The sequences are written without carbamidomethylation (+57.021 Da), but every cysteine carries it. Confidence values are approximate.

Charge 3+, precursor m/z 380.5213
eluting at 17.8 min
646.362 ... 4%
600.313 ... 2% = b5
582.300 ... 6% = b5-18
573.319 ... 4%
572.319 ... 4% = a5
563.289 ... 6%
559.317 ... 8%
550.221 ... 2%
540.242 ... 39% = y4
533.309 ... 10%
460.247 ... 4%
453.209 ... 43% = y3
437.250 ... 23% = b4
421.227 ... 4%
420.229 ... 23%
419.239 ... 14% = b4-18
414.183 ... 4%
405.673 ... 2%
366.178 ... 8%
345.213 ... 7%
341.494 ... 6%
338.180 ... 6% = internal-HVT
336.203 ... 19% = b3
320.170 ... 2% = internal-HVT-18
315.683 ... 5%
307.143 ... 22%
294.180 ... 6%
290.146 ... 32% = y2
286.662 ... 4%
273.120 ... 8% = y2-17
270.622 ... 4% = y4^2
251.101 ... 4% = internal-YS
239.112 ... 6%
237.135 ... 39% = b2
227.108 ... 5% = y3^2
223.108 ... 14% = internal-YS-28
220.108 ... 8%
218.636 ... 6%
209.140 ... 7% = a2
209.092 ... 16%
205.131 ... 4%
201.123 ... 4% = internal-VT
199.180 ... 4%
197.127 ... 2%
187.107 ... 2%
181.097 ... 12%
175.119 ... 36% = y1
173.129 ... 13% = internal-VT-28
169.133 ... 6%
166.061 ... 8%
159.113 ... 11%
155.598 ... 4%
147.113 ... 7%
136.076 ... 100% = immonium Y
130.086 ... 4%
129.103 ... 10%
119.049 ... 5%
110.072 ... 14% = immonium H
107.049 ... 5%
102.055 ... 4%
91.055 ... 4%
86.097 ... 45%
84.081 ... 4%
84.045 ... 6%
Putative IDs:
1) VHVTYSYDR (almost certain)
Formula: C51H74N14O16; Monoisotopic mass: 1138.5407 Da; Precursor error: +1.2 ppm; Bond coverage: 7 of 8; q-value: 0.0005; Protein match: Uncharacterized protein (PSYICH_LOCUS8518, A0A9P0GG61); Protein positions: 42-50; Order not shown by the fragments: V1-H2

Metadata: The sample under study is from Psylliodes chrysocephalus. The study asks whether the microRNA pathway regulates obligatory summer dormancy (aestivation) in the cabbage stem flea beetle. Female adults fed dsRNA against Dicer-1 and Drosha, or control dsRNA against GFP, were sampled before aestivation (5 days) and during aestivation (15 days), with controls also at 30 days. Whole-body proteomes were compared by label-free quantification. Recorded for this sample: material: whole body, adult females (pool of 4). The digestion used trypsin. Measured on Q Exactive (HCD).